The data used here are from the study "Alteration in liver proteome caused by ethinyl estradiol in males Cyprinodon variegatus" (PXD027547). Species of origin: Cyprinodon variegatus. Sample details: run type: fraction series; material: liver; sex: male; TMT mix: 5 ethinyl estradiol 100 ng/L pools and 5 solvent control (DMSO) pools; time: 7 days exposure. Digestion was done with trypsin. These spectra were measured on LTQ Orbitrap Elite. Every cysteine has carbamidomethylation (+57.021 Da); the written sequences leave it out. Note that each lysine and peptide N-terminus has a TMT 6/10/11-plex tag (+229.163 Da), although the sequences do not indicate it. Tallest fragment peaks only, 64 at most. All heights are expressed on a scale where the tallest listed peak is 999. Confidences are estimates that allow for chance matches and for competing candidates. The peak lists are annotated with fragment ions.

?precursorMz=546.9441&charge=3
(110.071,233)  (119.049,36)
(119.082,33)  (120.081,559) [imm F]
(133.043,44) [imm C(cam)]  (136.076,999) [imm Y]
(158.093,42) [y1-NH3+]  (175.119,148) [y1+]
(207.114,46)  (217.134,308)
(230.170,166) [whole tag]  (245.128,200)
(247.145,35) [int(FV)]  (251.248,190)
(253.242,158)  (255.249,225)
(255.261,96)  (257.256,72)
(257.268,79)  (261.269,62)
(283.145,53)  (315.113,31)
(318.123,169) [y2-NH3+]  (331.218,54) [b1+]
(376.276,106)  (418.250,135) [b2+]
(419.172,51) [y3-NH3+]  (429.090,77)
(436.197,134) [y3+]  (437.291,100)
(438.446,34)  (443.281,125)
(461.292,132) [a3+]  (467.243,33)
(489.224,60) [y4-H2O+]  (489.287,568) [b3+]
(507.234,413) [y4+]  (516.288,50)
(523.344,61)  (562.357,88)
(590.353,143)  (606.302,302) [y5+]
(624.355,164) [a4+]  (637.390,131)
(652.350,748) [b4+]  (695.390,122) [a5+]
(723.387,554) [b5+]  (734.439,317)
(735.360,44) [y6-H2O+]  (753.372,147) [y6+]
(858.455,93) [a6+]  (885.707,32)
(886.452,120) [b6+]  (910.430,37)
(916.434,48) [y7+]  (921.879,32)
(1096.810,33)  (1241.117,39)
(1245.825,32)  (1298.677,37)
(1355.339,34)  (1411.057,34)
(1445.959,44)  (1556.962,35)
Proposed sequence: TSAYAYFVATCR - very high, 99%
Precursor error: +1.8 ppm
Share of listed intensity explained: 64%
Cleavages seen: 10 of 11
Protein's organism: Cyprinodon variegatus
Order not shown by the fragments: T10-C11